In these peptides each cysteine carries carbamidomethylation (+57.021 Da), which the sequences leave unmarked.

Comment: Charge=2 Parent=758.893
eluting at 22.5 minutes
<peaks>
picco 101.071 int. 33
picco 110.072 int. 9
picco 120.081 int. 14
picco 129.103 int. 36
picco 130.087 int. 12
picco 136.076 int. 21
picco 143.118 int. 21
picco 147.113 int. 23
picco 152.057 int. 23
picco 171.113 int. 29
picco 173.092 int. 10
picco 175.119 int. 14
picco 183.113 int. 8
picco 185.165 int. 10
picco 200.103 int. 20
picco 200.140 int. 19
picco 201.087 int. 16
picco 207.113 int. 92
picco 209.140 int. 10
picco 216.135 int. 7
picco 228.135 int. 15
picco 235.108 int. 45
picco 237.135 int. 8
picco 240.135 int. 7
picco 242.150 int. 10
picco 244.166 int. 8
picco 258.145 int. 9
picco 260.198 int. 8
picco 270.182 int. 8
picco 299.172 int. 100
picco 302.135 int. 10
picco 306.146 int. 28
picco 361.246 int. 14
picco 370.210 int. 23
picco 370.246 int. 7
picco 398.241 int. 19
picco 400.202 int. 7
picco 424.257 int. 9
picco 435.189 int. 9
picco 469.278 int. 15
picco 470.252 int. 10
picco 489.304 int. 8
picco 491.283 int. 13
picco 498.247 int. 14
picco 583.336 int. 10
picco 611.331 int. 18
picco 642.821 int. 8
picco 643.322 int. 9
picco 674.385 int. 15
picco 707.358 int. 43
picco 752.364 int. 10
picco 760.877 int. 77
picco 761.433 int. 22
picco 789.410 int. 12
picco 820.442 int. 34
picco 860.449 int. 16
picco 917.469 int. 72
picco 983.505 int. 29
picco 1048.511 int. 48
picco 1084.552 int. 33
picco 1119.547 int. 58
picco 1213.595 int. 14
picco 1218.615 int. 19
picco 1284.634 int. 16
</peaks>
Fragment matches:
299.172  b3
917.469  y9
1119.547  y11
1048.511  y10
129.103  y1-H2O
101.071  imm. Q
171.113  b2
370.210  internal-AQVA
147.113  y1
143.118  a2
1218.615  y12
398.241  b4
860.449  y8
674.385  y6
469.278  b5
361.246  y3
130.087  y1-NH3
789.410  y7
260.198  y2
489.304  y4
370.246  a4
Top hit: VAQVAMGADNAQTLK
Probability correct: 99%
Alternatives: none found
Modified residues: none | Molecular formula: C63H109N19O22S | Intensity explained: 42% | Measured neutral mass: 1515.771 Da

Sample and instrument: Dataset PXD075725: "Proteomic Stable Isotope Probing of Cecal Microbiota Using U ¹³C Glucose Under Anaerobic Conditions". Experimental condition: organism: mouse cecal microbiota; treatment: 100% U-13C glucose labelling; medium: deoxygenated M9 medium with 0.3 g/L sodium thioglycolate; setting: anaerobic incubation. Digestion was done with trypsin. Measured on Orbitrap Fusion Lumos (HCD).